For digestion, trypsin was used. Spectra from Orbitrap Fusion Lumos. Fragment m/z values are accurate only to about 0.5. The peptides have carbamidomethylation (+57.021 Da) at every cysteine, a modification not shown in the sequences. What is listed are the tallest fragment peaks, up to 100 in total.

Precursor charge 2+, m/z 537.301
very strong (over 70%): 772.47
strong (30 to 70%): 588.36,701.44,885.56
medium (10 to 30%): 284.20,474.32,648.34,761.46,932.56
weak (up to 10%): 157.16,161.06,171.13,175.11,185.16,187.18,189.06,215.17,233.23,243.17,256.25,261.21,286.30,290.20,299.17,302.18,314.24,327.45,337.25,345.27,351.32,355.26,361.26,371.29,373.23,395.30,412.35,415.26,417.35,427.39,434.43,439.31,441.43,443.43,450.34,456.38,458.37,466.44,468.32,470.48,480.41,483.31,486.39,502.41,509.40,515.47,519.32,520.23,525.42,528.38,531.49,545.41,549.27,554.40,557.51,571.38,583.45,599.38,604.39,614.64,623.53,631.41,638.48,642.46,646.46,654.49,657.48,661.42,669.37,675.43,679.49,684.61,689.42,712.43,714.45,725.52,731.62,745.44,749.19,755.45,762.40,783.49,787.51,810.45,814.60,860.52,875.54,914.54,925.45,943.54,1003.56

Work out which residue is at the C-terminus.
Arginine (R)

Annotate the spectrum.
y1 +R at 175.11, y3 +AD at 361.26, y4 +I at 474.32, y5 +N at 588.36, y6 +L at 701.44, y6++ at 351.32, y7 +A at 772.47, y8 +I at 885.56, b2 +ST at 189.06, b3 +I at 302.18, b4 +A at 373.23, y4-H2O at 456.38, y5-NH3 at 571.38, y7-NH3 at 755.45, b2-H2O at 171.13, b3-H2O at 284.20, b4-H2O at 355.26, b5-H2O at 468.32, a2 at 161.06, a5 at 458.37, prec-H2O++ at 528.38

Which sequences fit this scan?
1. STIALNIADR: 0.99

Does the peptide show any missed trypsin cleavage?
Missed sites: 0.